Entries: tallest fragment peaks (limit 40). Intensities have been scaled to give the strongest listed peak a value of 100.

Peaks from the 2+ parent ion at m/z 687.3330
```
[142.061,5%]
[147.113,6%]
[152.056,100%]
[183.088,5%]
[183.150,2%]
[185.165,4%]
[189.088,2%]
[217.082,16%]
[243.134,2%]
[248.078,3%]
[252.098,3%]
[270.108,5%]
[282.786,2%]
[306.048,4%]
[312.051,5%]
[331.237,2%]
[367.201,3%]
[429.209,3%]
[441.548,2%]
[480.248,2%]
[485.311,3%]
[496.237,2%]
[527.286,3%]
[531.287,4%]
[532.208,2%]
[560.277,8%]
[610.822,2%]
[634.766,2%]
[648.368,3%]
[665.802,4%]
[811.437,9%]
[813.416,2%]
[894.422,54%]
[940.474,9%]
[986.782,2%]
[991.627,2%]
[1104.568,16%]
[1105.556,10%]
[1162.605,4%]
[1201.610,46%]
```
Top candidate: DGPPLPETAEGYK (confidence 99%)
Modifications: none; Chemical formula: C61H92N14O22; Matched intensity: 38%; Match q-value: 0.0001; Taxon: Caenorhabditis elegans
Peak assignments:
y1 147.113
y3 367.201
y4 496.237
y8 894.422
y10 1104.568
y11 1201.610
b3 270.108
b5 480.248
b3-H2O 252.098

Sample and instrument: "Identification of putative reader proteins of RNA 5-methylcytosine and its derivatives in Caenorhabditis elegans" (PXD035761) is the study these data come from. The biological source of the sample is Caenorhabditis elegans. Experimental condition: material: whole worm lysate, RNA bait pulldown; time: gravid adult; medium: NGM plates with E. coli HB101. The proteins underwent trypsin digestion. Run on Q Exactive. Fragments with a clear isotope pattern were recalculated as singly charged ions.